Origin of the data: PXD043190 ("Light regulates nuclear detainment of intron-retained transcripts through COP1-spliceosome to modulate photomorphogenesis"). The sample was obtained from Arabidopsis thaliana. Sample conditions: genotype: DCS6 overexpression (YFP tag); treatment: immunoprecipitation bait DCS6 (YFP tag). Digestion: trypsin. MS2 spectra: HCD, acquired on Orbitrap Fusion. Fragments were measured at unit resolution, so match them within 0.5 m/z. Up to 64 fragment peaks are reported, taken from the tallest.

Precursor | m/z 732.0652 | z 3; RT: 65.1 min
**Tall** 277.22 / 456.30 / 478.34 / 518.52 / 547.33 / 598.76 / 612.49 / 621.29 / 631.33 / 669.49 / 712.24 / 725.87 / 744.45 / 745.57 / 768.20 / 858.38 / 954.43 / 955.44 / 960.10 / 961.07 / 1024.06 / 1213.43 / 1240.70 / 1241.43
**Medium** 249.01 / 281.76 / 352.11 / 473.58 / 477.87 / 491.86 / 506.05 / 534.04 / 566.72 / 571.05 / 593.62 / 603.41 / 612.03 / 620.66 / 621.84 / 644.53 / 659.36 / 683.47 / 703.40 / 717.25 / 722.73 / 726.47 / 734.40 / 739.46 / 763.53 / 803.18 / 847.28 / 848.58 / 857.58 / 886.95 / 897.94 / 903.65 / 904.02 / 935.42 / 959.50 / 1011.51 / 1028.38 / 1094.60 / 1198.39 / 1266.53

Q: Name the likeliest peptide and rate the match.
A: FELIRHDVTEPLLIEVDR, 99%

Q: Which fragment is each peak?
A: 277.22 -> b2, 456.30 -> b7^2, 477.87 -> y8^2, 506.05 -> b8^2, 518.52 -> y4, 612.03 -> b10-18^2, 621.29 -> b10^2, 631.33 -> y5, 659.36 -> b5, 669.49 -> b11^2, 683.47 -> y17^3, 725.87 -> b12^2, 744.45 -> y6, 745.57 -> y6 iso1, 768.20 -> y13^2, 857.58 -> y7, 954.43 -> y8, 959.50 -> y16^2, 1024.06 -> y17^2, 1240.70 -> b10

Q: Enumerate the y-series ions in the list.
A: y4, y5, y6, y7, y8, y13, y16 and y17.

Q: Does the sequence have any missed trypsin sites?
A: 1 found, after R5.